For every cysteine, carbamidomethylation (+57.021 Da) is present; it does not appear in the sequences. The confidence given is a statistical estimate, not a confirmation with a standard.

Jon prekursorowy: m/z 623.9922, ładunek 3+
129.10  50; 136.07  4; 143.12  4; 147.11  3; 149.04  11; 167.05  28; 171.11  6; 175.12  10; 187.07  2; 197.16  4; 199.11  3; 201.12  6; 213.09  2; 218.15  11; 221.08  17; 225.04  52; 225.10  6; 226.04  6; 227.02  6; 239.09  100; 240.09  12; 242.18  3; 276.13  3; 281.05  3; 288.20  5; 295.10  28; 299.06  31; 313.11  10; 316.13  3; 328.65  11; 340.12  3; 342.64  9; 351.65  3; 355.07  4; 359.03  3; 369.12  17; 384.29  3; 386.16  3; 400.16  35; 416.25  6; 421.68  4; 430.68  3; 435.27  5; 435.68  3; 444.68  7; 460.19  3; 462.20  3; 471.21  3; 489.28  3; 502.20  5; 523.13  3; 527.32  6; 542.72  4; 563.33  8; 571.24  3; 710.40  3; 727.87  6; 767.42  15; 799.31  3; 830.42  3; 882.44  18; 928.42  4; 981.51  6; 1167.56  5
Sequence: KLGLDPDTISHYNPTKA
Probability: 90%
Chemical formula: C83H132N22O27; Calculated monoisotopic mass: 1868.9632 Da; Error: -4.5 ppm; Share of listed intensity explained: 9%; Taxon: Nitrospira moscoviensis; Observed mass: 1868.955 Da; Residues the ladder does not order: K1-L2, G3-D5, P6-S10, H11-N13, P14-T15, K16-A17
Marked peaks: 882.44 b16-NH3++; 218.15 y2; 201.12 y2-NH3; 527.32 b5; 727.87 b13++; 416.25 y4; 136.07 immonium Y; 242.18 b2; 830.42 y7

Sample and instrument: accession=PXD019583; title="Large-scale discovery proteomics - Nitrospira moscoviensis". In terms of species, the sample is from Nitrospira moscoviensis. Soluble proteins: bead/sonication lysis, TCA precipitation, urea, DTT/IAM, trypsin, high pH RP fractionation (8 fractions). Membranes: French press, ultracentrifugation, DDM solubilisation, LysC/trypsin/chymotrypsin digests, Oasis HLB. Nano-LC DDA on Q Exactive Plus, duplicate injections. Sample details: run type: fraction series; strain: M-1; genome: NZ_CP011801.1; material: cells; medium: NOB mineral salts medium with nitrite; setting: membrane bioreactor, steady state; extract: soluble protein fraction, high pH reversed-phase fractionated; fraction: high pH fraction 5. The protease used was trypsin.